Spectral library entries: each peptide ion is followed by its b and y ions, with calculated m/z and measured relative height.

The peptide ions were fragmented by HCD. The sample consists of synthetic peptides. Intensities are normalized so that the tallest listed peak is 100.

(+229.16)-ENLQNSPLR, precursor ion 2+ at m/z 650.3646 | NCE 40
175.119 (100) "y1";
473.256 (87) "b2";
586.331 (70) "y5";
714.389 (69) "y6";
359.213 (48) "b1";
828.441 (42) "b5";
941.516 (31) "y8";
385.256 (30) "y3";
915.473 (26) "b6";
472.288 (21) "y4";
827.473 (14) "y7";
293.669 (10) "y5++";
288.203 (3) "y2"

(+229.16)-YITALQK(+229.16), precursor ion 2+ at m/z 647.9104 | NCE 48
393.234 (100) "b1";
607.365 (37) "b3";
506.318 (35) "b2";
376.276 (34) "y1";
678.402 (28) "b4";
504.334 (21) "y2";
617.418 (8) "y3";
688.456 (8) "y4";
789.503 (7) "y5";
791.486 (7) "b5"

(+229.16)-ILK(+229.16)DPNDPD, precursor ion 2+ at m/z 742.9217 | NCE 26
627.877 (100) "b7++";
570.363 (10) "b6++";
464.815 (9) "b4++";
928.623 (4) "b4";
231.098 (2) "y2";
343.254 (2) "b1";
557.220 (2) "y5";
1142.589 (2) "y8";
1254.746 (2) "b7";
676.403 (1) "b8++";
813.596 (1) "b3";
1029.505 (1) "y7"

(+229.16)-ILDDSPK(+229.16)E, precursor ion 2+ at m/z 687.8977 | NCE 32
689.403 (100) "y4";
686.392 (94) "b4";
343.254 (58) "b1";
571.365 (56) "b3";
804.430 (39) "y5";
1032.541 (35) "y7";
614.371 (30) "b7++";
602.371 (29) "y3";
456.338 (20) "b2";
919.457 (17) "y6";
773.424 (16) "b5";
505.318 (3) "y2"

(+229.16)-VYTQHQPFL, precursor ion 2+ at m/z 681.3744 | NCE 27
493.766 (100) "b6++";
376.223 (71) "y3";
986.526 (59) "b6";
615.827 (28) "b8++";
858.467 (22) "b5";
429.737 (15) "b5++";
721.408 (13) "b4";
279.170 (10) "y2";
542.293 (9) "b7++";
504.282 (6) "y4";
329.239 (2) "b1";
492.302 (2) "b2";
593.350 (2) "b3";
641.341 (2) "y5"

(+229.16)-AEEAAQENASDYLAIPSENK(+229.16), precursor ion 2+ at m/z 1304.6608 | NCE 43
803.446 (100) "y5";
559.292 (84) "b3";
630.330 (76) "b4";
701.367 (52) "b5";
430.250 (49) "b2";
829.425 (36) "b6";
301.207 (30) "b1";
376.276 (30) "y1";
490.319 (28) "y2";
958.468 (28) "b7";
1072.511 (18) "b8";
1345.607 (18) "b11";
619.361 (12) "y3";
916.530 (12) "y6";
706.393 (11) "y4";
1143.548 (9) "b9";
987.567 (6) "y7";
1230.580 (4) "b10";
1508.670 (4) "b12";
1100.651 (3) "y8"

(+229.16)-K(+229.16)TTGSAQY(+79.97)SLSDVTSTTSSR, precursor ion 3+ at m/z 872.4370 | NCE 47
566.840 (100) "b7++";
467.292 (98) "b5++";
502.811 (55) "b6++";
175.119 (54) "y1";
838.427 (50) "y8";
587.428 (37) "b1";
423.776 (36) "b4++";
739.358 (34) "y7";
638.310 (30) "y6";
1040.485 (28) "y10";
349.183 (22) "y3";
395.265 (22) "b3++";
933.577 (19) "b5";
262.151 (18) "y2";
551.278 (16) "y5";
294.218 (15) "b1++";
1004.614 (15) "b6";
688.355 (14) "b8++";
953.453 (14) "y9";
450.231 (13) "y4";
846.545 (12) "b4";
344.742 (11) "b2++";
688.476 (10) "b2";
1240.602 (10) "y12";
789.523 (7) "b3";
1153.570 (7) "y11";
731.871 (6) "b9++";
1132.673 (4) "b7"